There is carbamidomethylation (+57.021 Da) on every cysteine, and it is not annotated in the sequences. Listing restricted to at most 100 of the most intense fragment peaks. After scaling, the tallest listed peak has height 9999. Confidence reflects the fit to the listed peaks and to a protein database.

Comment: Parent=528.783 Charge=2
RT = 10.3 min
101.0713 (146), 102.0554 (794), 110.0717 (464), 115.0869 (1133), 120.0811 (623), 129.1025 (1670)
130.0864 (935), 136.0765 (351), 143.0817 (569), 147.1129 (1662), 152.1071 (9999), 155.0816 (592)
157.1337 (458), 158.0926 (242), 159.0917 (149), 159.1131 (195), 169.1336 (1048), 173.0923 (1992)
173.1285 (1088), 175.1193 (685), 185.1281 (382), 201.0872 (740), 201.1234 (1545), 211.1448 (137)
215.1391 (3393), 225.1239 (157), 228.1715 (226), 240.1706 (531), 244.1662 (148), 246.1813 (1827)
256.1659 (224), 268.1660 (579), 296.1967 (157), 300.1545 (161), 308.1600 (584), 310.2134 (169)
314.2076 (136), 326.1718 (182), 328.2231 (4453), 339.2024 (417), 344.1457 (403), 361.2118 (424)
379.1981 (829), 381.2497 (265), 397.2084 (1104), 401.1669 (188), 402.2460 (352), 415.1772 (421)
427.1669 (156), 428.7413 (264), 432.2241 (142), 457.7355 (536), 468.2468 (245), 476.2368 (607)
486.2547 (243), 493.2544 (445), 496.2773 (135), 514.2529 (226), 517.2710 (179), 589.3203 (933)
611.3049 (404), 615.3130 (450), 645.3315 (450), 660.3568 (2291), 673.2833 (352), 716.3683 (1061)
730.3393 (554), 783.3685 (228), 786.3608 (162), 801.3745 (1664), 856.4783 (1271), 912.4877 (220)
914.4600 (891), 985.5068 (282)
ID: AEK(+68.03)ALDDVK
Reliability: 99%
Runners-up: none
PTMs: crotonylation on K3
Elemental formula: C46H77N11O17
Explained intensity: 32%
Cleavages seen: 7 of 8
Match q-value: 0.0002
Organism: Escherichia coli
Order taken from the database: A1-E2
Peaks accounted for:
660.3568,y6
173.0923,a2
246.1813,y2
129.1025,y1-H2O
147.1129,y1
856.4783,y7
397.2084,b3
130.0864,y1-NH3
589.3203,y5
379.1981,b3-H2O
102.0554,imm(E)
201.0872,b2
476.2368,y4
361.2118,y3
344.1457,internal-LDD
381.2497,internal-K(+68.03)AL
428.7413,y7++
468.2468,b4
228.1715,y2-H2O
300.1545,internal-ALD
496.2773,internal-K(+68.03)ALD

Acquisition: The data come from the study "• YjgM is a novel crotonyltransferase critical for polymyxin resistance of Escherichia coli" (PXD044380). The biological material was derived from Escherichia coli. Conditions of this sample: material: whole-cell protein; genotype: wild type; extract: crotonyl-lysine peptide enrichment. Proteolysis was carried out with trypsin. The fragmentation method was HCD, and the measurements were made on Q Exactive.